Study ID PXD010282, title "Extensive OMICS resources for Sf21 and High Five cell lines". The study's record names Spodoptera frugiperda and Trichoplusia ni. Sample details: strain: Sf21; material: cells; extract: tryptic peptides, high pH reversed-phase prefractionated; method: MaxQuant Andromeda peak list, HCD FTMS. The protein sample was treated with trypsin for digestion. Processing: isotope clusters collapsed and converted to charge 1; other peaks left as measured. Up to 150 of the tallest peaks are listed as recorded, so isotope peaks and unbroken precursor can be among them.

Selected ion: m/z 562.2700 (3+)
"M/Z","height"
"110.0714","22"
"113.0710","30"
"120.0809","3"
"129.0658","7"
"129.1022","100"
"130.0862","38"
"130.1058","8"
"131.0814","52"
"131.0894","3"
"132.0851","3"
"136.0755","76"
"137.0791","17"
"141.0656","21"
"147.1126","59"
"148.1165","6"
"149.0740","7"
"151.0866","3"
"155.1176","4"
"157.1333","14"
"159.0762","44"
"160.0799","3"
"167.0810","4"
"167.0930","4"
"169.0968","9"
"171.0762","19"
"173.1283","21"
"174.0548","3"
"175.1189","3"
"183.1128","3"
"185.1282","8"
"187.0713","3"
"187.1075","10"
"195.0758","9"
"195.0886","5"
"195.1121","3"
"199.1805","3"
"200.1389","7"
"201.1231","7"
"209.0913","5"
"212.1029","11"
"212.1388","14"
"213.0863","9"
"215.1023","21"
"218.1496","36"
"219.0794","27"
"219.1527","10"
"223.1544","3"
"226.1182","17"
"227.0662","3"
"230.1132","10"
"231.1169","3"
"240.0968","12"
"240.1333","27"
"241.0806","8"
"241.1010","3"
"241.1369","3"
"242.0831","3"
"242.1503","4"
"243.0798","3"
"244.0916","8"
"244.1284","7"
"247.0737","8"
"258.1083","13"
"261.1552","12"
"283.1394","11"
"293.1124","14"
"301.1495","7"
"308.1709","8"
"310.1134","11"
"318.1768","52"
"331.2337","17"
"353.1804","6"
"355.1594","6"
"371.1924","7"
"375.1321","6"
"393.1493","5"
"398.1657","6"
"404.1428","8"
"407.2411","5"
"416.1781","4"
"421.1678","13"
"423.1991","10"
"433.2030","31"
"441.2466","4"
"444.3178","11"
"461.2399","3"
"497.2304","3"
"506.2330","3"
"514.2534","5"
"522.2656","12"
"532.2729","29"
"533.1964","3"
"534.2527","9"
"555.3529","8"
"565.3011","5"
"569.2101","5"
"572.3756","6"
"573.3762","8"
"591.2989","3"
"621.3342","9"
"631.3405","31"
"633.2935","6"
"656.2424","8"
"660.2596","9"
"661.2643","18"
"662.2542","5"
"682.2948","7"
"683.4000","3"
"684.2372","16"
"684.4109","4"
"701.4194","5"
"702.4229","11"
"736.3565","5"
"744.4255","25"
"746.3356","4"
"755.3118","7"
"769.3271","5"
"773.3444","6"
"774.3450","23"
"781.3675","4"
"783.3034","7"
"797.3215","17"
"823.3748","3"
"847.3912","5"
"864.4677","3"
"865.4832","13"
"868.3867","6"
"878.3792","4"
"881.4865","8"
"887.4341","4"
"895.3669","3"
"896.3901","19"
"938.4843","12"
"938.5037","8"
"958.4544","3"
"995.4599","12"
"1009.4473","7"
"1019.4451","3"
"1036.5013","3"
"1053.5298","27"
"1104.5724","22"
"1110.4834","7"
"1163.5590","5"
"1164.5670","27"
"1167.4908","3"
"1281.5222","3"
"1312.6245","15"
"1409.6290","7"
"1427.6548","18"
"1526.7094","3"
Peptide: GTVDMQDGHLVVN(deam)GNK
Confidence: almost certain
Molecular formula: C69H113N21O26S | Precursor error: -0.3 ppm | Explained intensity: 43% | Bonds covered: 14 of 15 | Protein's organism: Spodoptera frugiperda | Observed mass: 1683.788 Da
Assigned peaks: 129.1022 (y1-H2O) | 147.1126 (y1) | 131.0814 (y2++) | 318.1768 (y3) | 159.0762 (b2) | 130.0862 (y1-NH3) | 433.2030 (y4) | 631.3405 (y6) | 532.2729 (y5) | 1164.5670 (y11-NH3) | 240.1333 (b3-H2O) | 1053.5298 (y10) | 744.4255 (y7) | 110.0714 (H immonium) | 141.0656 (b2-H2O) | 1427.6548 (y13) | 1312.6245 (y12) | 261.1552 (y2) | 310.1134 (int(DGH)) | 423.1991 (int(DGHL)) | 881.4865 (y8) | 308.1709 (int(GHL)) | 130.1058 (y1-H2O isotope) | 938.5037 (y9) | 244.1284 (y2-NH3) | 301.1495 (y3-NH3) | 371.1924 (int(VVN(deam)G)) | 355.1594 (b4-H2O) | 375.1321 (int(DMQ)) | 148.1165 (y1 isotope) | 407.2411 (int(GHLV)) | 416.1781 (y4-NH3) | 441.2466 (y8++) | 591.2989 (y11++) | 131.0894 (y1-NH3 isotope) | 461.2399 (y9-NH3++) | 241.1369 (b3-H2O isotope) | 1036.5013 (y10-NH3) | 160.0799 (b2 isotope)